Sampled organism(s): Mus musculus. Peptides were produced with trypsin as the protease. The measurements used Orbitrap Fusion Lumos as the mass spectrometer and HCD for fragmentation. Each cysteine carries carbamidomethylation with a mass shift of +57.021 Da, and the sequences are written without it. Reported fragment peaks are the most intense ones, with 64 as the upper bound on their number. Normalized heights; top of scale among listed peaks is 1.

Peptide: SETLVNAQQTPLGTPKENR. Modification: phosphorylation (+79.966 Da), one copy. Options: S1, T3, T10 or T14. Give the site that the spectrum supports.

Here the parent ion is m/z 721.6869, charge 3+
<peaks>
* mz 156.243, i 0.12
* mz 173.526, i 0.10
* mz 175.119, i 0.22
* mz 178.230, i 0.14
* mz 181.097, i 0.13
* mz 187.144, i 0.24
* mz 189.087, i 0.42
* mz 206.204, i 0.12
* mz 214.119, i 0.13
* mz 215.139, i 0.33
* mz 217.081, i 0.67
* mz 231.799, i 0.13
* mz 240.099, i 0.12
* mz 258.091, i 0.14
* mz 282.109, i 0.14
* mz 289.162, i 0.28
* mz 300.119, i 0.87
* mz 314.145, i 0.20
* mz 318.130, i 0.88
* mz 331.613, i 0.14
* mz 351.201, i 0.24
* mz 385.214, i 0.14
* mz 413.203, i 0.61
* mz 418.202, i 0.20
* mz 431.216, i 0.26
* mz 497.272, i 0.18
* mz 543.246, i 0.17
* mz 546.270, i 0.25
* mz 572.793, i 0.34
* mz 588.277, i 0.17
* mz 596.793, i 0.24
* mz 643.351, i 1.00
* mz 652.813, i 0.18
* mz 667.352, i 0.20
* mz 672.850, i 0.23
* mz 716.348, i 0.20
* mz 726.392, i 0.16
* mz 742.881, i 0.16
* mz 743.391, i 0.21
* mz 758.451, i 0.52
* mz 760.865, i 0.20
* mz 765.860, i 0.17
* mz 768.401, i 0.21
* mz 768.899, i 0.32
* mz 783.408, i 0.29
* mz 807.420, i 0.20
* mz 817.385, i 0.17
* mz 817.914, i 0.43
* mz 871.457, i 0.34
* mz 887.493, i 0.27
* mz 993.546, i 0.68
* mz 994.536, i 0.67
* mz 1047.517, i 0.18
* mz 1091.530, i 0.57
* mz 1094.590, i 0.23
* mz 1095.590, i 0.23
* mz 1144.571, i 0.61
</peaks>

Ion(s) y9^2 at 546.270 and y9 at 1091.530: match for T14, no match for T10. Putting the modification on T14 matches b3 at 318.130, b4 at 431.216 and y9 at 1091.530; putting it on T3 does not. For b2 at 217.081, b3 at 318.130 and y9 at 1091.530, T14 gives a match and placement on S1 gives none. The modification is located at T14, i.e. SETLVNAQQTPLGT(+79.97)PKENR.

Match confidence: 0.99
Fragment annotation: 175.119: y1; 289.162: y2; 418.202: y3; 643.351: y5; 1091.530: y9; 546.270: y9^2; 596.793: y10^2; 817.385: y14^2; 217.081: b2; 318.130: b3; 431.216: b4; 726.392: y6-H3PO4; 783.408: y7-H3PO4; 993.546: y9-H3PO4; 497.272: y9-H3PO4^2; 1094.590: y10-H3PO4; 588.277: y10-NH3^2; 716.348: y12-NH3^2; 768.401: y14-H3PO4^2; 300.119: b3-H2O; 413.203: b4-H2O; 189.087: a2; 187.144: TL-CO internal; 214.119: VN internal; 215.139: TL internal; 314.145: NAQ internal; 768.899: y14-H3PO4^2+i; 1095.590: y10-H3PO4+i